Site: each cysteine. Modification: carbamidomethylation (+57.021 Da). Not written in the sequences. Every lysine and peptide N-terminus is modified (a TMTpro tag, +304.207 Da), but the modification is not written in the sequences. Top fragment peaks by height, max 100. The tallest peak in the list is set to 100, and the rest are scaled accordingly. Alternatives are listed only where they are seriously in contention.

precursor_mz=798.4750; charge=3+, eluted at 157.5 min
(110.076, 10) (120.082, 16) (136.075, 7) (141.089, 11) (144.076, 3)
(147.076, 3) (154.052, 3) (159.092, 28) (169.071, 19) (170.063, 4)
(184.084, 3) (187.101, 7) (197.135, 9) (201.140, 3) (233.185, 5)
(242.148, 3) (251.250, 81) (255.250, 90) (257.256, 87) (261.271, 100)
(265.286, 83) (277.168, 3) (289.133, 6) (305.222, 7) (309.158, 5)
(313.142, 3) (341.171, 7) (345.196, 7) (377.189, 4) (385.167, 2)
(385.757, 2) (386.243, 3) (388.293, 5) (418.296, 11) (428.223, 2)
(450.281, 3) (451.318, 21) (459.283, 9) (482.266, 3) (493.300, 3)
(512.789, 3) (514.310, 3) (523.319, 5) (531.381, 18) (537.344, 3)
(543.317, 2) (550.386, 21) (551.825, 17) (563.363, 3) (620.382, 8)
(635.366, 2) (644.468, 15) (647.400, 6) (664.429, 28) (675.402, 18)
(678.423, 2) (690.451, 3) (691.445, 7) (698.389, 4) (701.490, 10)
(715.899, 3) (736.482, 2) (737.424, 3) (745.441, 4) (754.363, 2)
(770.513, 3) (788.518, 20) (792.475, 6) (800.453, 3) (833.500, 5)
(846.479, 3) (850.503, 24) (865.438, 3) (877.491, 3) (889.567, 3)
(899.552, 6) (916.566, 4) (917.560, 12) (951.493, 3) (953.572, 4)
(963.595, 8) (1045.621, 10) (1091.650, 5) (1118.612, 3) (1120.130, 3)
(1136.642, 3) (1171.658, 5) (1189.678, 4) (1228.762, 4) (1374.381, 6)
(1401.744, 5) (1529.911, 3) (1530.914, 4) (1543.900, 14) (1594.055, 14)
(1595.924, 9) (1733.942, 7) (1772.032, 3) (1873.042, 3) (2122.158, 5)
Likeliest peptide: ILLGSEQGSLQLWNVK (confidence 99%)
Modifications: only the fixed ones; Theoretical neutral mass: 2392.3975 Da; Share of listed intensity explained: 25%; Cleavages seen: 14 of 15; Order not shown by the fragments: G8-S9
Explained peaks:
imm W 159.092
b1 418.296
y1 451.318
b2 531.381
y2 550.386
b3 644.468
y3-17 647.400
y3 664.429
b4 701.490
b5-18 770.513
b5 788.518
p-18^3+ 792.475
y4 850.503
a6 889.567
b6-18 899.552
b6 917.560
y5 963.595
b7 1045.621
y6 1091.650
b9-18 1171.658
b9 1189.678
b12 1543.900

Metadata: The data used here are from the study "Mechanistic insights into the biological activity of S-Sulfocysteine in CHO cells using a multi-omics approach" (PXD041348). The sample material stems from Cricetulus griseus. Experimental condition: run type: fraction series; strain: CHO-K1 GS; material: cells; extract: tryptic peptides, high pH reversed-phase fraction; fraction: fraction 4. The proteins were cleaved with trypsin. The mass spectrometer used for acquisition was timsTOF Pro.